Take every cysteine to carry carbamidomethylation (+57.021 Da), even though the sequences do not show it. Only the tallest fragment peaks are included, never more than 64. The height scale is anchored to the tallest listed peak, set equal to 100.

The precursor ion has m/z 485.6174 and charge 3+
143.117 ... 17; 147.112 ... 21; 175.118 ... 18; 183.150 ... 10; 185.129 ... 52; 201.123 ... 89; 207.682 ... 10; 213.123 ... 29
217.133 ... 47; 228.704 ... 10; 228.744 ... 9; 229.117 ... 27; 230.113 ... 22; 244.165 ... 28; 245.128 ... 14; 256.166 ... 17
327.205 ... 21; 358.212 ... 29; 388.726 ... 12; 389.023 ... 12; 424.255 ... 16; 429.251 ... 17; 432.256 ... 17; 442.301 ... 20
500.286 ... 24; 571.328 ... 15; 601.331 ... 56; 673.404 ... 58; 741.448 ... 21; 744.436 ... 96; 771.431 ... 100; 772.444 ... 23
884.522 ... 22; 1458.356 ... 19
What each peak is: 147.112 y1; 244.165 y2; 500.286 y4; 601.331 y5; 771.431 y7; 884.522 y8; 185.129 b2; 256.166 b3; 327.205 b4; 424.255 b5; 571.328 b6; 358.212 internal PFL; 429.251 internal APFL
Top candidate: LAAAPFLGLTQQPK
Match confidence: confident, 99%
Share of listed intensity explained: 42%
Bonds covered: 10 of 13
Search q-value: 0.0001
Organism: Bdellovibrio bacteriovorus
Neutral mass: 1453.830 Da
Residues whose order the peaks leave open: L1-A2, G8-L9

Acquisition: Whole cell extracts or sucrose-gradient fractions digested with LysC/trypsin (iST PreOmics kit); nano-LC C18 with DMSO/formic acid gradients; data-dependent positive mode on Q Exactive (HCD) or LTQ Orbitrap Velos (CID); MaxQuant label-free quantification. Experimental condition: organism: Bdellovibrio bacteriovorus; material: cells; extract: whole cell extract; method: Q Exactive, HCD, 120 min gradient. Digestion enzyme: trypsin. Ions fragmented via HCD.